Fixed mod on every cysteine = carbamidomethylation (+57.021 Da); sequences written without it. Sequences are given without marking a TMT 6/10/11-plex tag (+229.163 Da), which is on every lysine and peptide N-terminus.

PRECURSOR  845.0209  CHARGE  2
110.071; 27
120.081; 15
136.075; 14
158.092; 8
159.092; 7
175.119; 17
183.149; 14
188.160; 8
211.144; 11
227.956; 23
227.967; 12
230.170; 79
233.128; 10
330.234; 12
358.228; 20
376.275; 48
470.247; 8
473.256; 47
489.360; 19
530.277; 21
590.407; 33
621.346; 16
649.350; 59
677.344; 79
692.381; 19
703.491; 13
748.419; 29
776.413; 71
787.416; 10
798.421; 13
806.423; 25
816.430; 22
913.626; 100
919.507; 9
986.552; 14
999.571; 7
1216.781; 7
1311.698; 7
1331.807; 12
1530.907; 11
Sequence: QDGFVPLLTLK
Reliability: 0.99
Formula: C74[13C]8H135N15[15N]2O20 | Mass error: -0.3 ppm | Protein match: Phospholipase A2 activating protein homolog (Plap, Q9GUB1) | Location: 95-105 | Taxon: Drosophila melanogaster
Fragment ions: 913.626 -> y6 | 677.344 -> b4 | 230.170 -> whole tag | 776.413 -> b5 | 649.350 -> a4 | 376.275 -> y1 | 473.256 -> b2 | 590.407 -> y3 | 748.419 -> a5 | 530.277 -> b3 | 358.228 -> b1 | 489.360 -> y2 | 120.081 -> immonium F | 986.552 -> b7 | 183.149 -> int PL-28 | 703.491 -> y4 | 330.234 -> a1 | 1331.807 -> y10 | 211.144 -> int PL | 1216.781 -> y9

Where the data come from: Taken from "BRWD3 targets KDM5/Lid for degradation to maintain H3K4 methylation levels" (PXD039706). The analysed material came from Drosophila melanogaster. The study asks how the Cul4-DDB1 substrate receptor BRWD3 controls H3K4 methylation in Drosophila. Anti-HA immunoprecipitates from embryos expressing BRWD3-HA and from Oregon-R control embryos (three biological replicates each) were TMT-labelled, pooled and analysed together to find BRWD3 interactors. Digestion: trypsin. The fragmentation method was HCD, and the measurements were made on Orbitrap Fusion.